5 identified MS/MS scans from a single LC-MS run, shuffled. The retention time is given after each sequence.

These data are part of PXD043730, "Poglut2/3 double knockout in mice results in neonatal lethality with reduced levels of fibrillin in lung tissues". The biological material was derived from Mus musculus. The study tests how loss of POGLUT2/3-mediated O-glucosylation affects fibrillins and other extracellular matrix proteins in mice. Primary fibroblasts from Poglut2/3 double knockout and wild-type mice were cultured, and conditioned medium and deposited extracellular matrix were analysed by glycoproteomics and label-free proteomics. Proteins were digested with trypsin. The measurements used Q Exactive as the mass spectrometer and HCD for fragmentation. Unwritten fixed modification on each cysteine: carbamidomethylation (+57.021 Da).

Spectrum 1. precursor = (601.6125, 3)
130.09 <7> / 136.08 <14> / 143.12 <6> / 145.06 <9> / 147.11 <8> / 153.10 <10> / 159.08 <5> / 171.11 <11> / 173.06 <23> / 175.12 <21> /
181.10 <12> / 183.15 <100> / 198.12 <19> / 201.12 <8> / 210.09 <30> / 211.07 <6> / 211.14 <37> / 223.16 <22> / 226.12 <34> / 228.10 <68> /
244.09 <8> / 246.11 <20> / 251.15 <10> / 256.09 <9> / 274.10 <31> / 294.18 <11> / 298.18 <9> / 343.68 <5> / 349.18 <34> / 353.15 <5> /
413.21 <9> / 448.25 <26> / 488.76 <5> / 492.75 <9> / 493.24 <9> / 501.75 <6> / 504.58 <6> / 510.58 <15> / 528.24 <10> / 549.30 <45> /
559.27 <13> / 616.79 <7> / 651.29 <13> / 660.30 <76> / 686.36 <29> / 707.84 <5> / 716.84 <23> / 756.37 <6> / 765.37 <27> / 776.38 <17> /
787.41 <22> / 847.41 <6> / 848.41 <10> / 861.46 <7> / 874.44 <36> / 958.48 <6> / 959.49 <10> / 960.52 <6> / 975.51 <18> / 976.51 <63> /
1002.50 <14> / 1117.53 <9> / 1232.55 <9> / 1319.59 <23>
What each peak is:
* 145.06 = a2
* 159.08 = int GT
* 173.06 = b2
* 175.12 = y1
* 183.15 = int PL-28
* 201.12 = int LS
* 211.14 = int PL
* 244.09 = int DQ
* 246.11 = a3
* 256.09 = b3-18
* 274.10 = b3
* 298.18 = int PLS
* 343.68 = y6^2+
* 349.18 = y3
* 353.15 = b4-18
* 413.21 = int PLSD
* 448.25 = y4
* 492.75 = y9-18^2+
* 493.24 = y9-17^2+
* 501.75 = y9^2+
* 510.58 = y14^3+
* 549.30 = y5
* 559.27 = y10^2+
* 616.79 = y11^2+
* 651.29 = y12-18^2+
* 660.30 = y12^2+
* 686.36 = y6
* 707.84 = y13-18^2+
* 716.84 = y13^2+
* 756.37 = y14-18^2+
* 765.37 = y14^2+
* 787.41 = y7
* 874.44 = y8
* 1002.50 = y9
* 1117.53 = y10
* 1232.55 = y11
* 1319.59 = y12
Best match: DGTPLSDDQSTHTVSSR
Confidence: 99%
Eluted at 19.3 min

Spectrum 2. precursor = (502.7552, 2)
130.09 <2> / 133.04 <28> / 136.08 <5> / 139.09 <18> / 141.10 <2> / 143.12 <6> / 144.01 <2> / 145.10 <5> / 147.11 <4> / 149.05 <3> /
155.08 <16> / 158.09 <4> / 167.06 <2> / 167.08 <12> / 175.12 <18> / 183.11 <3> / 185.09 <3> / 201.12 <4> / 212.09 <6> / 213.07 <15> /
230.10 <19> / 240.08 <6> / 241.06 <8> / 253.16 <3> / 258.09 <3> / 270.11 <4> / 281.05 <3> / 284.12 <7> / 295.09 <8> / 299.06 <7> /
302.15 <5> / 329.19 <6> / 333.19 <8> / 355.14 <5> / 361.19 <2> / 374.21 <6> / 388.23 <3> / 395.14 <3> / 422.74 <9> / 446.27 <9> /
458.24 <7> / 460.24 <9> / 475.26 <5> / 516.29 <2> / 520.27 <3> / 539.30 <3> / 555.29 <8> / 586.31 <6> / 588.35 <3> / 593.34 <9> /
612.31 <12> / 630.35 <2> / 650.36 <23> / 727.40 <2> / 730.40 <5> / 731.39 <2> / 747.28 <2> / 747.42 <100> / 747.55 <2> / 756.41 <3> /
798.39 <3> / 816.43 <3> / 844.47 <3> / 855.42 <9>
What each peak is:
* 133.04 = a1
* 155.08 = int PG
* 158.09 = y1-17
* 175.12 = y1
* 230.10 = a2
* 240.08 = b2-18
* 258.09 = b2
* 302.15 = int PGF
* 333.19 = y3
* 355.14 = b3
* 374.21 = y7^2+
* 422.74 = y8^2+
* 446.27 = y4
* 593.34 = y5
* 650.36 = y6
* 730.40 = y7-17
* 747.42 = y7
* 844.47 = y8
Best match: CPPGFLGTR
Confidence: 99%
Eluted at 24.9 min

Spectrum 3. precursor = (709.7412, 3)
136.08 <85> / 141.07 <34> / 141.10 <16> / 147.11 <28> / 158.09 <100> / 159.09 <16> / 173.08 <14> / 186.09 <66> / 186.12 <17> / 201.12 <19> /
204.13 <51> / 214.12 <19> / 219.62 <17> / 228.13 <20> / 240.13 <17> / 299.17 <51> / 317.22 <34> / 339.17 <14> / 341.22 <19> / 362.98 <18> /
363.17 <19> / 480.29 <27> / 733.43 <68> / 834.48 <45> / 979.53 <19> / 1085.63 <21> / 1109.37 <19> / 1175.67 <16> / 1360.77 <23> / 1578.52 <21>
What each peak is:
* 136.08 = Y immonium
* 147.11 = y1
* 158.09 = a2
* 186.09 = b2
* 186.12 = y2-18
* 204.13 = y2
* 228.13 = int NI
* 299.17 = b3
* 317.22 = y3
* 480.29 = y4
* 733.43 = y7
* 834.48 = y8
* 1360.77 = y12
Best match: NALQNIILYHLTPGVYIGK
Confidence: 99%
Eluted at 58.9 min

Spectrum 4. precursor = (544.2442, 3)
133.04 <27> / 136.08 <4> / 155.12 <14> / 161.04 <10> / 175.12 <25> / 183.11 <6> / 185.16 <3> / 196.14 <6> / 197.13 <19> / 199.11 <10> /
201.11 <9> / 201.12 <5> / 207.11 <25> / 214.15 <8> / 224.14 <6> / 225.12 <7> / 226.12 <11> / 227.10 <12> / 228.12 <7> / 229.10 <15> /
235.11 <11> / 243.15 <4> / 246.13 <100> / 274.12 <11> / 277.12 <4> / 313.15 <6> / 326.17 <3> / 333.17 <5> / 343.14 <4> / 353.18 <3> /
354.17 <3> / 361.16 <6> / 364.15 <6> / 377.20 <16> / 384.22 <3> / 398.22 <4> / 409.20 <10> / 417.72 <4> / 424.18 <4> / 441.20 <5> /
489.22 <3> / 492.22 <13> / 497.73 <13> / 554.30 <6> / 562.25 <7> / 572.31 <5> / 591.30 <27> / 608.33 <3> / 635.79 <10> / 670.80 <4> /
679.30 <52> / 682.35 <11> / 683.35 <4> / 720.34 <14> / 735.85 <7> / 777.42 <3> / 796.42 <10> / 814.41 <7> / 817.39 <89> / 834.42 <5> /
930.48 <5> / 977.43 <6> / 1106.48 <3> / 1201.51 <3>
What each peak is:
* 133.04 = a1
* 136.08 = Y immonium
* 175.12 = y1
* 183.11 = int LS-18
* 199.11 = int PE-28
* 201.12 = int LS
* 207.11 = int SF-28
* 227.10 = int PE
* 235.11 = int SF
* 246.13 = a2
* 274.12 = b2
* 277.12 = int FE
* 343.14 = b3-18
* 361.16 = b3
* 364.15 = int SFE
* 409.20 = y6-17^2+
* 417.72 = y6^2+
* 489.22 = y7-17^2+
* 497.73 = y7^2+
* 562.25 = y8^2+
* 608.33 = y4
* 635.79 = y9^2+
* 670.80 = y10-17^2+
* 679.30 = y10^2+
* 735.85 = y11^2+
* 817.39 = y6-17
* 834.42 = y6
* 977.43 = y7-17
* 1106.48 = y8-17
Best match: CLSFECPENYRR
Confidence: 99%
Apparently also in the isolation window: QLESNKIPEVDMAR, 3+, precursor 543.95. Ions: y3 377.20, y4 492.22, y5 591.30, y6 720.34, y8 930.48
Eluted at 29.4 min

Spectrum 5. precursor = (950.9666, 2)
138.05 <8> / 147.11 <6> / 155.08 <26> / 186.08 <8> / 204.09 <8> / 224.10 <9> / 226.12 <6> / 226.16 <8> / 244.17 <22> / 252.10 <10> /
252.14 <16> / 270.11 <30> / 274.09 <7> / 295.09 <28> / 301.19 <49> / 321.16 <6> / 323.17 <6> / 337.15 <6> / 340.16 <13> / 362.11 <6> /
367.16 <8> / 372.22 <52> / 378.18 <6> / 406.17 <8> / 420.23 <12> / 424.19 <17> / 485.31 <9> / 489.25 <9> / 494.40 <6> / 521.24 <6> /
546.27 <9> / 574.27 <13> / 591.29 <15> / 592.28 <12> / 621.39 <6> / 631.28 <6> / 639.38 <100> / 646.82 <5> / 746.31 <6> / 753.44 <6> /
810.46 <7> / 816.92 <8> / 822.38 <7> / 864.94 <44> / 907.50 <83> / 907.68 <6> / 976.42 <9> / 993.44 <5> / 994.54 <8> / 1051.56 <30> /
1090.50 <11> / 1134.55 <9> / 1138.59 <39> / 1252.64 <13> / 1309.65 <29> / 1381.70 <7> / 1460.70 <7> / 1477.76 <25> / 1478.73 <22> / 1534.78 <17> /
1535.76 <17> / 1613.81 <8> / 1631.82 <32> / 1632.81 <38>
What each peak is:
* 147.11 = y1
* 155.08 = int GP
* 226.12 = int GPA
* 226.16 = y2-18
* 244.17 = y2
* 252.10 = b3-18
* 252.14 = int GPP
* 270.11 = b3
* 301.19 = y3
* 323.17 = int PGPA
* 340.16 = int PAGN
* 367.16 = b4
* 372.22 = y4
* 406.17 = b5-18
* 420.23 = int PPGPA
* 424.19 = b5
* 485.31 = y5
* 521.24 = b6
* 574.27 = b7-18
* 592.28 = b7
* 639.38 = y7
* 646.82 = y15-17^2+
* 746.31 = b9-17
* 753.44 = y8
* 810.46 = y9
* 864.94 = y20^2+
* 907.50 = y10
* 976.42 = b12-18
* 994.54 = y11
* 1051.56 = y12
* 1138.59 = y13
* 1252.64 = y14
* 1309.65 = y15
* 1460.70 = y17-17
* 1477.76 = y17
* 1534.78 = y18
* 1613.81 = y19-18
* 1631.82 = y19
* 1632.81 = y19 isotope
Best match: DGPPGPAGNSGSPGNPGIAGPK
Confidence: 99%
Eluted at 26.8 min